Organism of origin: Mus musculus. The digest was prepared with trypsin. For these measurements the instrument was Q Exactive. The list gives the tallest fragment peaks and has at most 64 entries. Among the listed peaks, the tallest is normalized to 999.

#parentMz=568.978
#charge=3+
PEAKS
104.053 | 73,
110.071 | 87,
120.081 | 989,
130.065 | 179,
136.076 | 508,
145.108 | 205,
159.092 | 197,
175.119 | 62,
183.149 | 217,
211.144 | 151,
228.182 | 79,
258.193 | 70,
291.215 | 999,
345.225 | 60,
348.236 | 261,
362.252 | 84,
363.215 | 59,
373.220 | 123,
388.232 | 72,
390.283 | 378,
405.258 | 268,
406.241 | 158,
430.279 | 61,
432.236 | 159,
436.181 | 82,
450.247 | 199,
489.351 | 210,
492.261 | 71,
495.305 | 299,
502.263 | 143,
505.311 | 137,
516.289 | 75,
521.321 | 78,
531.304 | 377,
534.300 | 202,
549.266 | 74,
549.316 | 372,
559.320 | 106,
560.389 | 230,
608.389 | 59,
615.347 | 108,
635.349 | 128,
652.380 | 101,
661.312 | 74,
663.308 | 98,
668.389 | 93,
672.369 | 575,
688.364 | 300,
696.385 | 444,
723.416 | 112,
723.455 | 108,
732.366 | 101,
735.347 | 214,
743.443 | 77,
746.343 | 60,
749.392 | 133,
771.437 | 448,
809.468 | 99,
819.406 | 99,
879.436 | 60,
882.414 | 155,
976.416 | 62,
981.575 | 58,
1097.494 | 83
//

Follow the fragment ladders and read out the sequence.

From precursor m/z 568.978 and charge 3+, the neutral mass comes to 1703.912 Da.

y ions: C-terminus first, starting mass water plus a proton (19.018):
y1 291.215: +272.197 = K(+144.10)
y2 405.258: +114.043 = N
y3 534.300: +129.042 = E
y4 635.349: +101.049 = T
y5 749.392: +114.043 = N
Gap from the last y ion to MH+: 955.53 = residues not identified by this step

From a start of one proton (1.007), the b ions read from the N-terminal end:
b2 363.215: +362.208 = possibly A + F, after taking off the terminal +144.10
b3 450.247: +87.032 = S
b4 549.316: +99.069 = V
b5 696.385: +147.069 = F
b6 809.468: +113.083 = L/I

Between the cleavages of b 809.468 and y 749.392, by the precursor mass: 147.07 = F

That gives <gap 362.208>SVFLFNTENK[iTRAQ4plex]; these steps do not settle the rest. L is written for L/I.

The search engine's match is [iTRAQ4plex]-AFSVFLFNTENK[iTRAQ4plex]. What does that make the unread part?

[iTRAQ4plex]-AF weighs 362.208, for the gap of 362.208.
Peptide mass: 1703.913 Da (calculated).

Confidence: very high
Peaks accounted for: 291.215 (y1), 405.258 (y2), 534.300 (y3), 635.349 (y4), 749.392 (y5), 363.215 (b2), 450.247 (b3), 549.316 (b4), 696.385 (b5), 809.468 (b6), 388.232 (y2-NH3), 516.289 (y3-H2O), 732.366 (y5-NH3), 879.436 (y6-NH3), 432.236 (b3-H2O), 531.304 (b4-H2O), 521.321 (a4), 668.389 (a5), 120.081 (immonium F), 145.108 (tag ion)